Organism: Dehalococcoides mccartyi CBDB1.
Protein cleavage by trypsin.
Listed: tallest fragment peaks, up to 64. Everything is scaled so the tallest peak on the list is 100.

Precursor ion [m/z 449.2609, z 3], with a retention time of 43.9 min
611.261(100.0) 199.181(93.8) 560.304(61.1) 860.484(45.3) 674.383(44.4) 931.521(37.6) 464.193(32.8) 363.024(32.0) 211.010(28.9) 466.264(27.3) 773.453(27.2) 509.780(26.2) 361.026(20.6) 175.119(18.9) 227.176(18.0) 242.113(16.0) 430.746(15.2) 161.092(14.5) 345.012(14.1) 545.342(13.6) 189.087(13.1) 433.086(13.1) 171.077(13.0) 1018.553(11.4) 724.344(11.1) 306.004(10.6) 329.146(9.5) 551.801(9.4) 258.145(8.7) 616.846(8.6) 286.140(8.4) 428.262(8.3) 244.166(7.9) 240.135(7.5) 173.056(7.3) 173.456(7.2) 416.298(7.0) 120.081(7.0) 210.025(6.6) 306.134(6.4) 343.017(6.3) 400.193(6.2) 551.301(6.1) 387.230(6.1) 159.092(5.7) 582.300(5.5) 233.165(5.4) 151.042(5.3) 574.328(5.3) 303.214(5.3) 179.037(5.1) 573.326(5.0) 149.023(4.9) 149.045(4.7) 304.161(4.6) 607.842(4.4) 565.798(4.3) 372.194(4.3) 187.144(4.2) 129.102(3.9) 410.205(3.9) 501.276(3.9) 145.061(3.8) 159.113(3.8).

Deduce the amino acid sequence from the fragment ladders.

At charge 3+, a precursor m/z of 449.2609 gives a neutral mass of 1344.761 Da.

Start at 19.018 (water plus a proton) and follow the y series from the C-terminus:
y1 175.119: +156.101 = R
y2 303.214: +128.095 = K
y3 416.298: +113.084 = L/I
y4 545.342: +129.044 = E
y5 674.383: +129.041 = E
y6 773.453: +99.070 = V
y7 860.484: +87.031 = S
y8 931.521: +71.037 = A
y9 1018.553: +87.032 = S
From the final y ion to the full peptide (MH+): 327.22 = residues left unassigned

Series: b; read from: N-terminus; start: a proton (1.007):
b2 227.176: +226.169 = maybe L/I + L/I
b? 573.326: +346.150 = residues left unassigned

Between the cleavages of b 227.176 and y 1018.553, by the precursor mass: 101.05 = T

Sequence with mass gaps: [226.169]TSASVEELKR. Leu and Ile weigh the same, so both are written L.

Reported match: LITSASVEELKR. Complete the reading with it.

226.169 = LI (calculated 226.168)
Whole peptide: calculated 1344.761 Da, measured 1344.761.

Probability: 99%
Labelled peaks: y1 (175.119) | y2 (303.214) | y3 (416.298) | y4 (545.342) | y5 (674.383) | y6 (773.453) | y6++ (387.230) | y7 (860.484) | y7++ (430.746) | y8 (931.521) | y8++ (466.264) | y9 (1018.553) | y9++ (509.780) | y10++ (560.304) | y11++ (616.846) | b2 (227.176) | b6 (573.326) | y10-H2O++ (551.301) | y11-H2O++ (607.842) | a2 (199.181) | internal TS-CO (161.092) | internal TS-H2O (171.077) | internal TS (189.087) | internal ASV-H2O (240.135) | internal ASV (258.145)
Likely co-fragmented peptide: DGLFC[+57.0215]ER (2+), giving b2 (173.056) | b3 (286.140) | y2 (304.161) | y3 (464.193) | y4 (611.261) | y5 (724.344)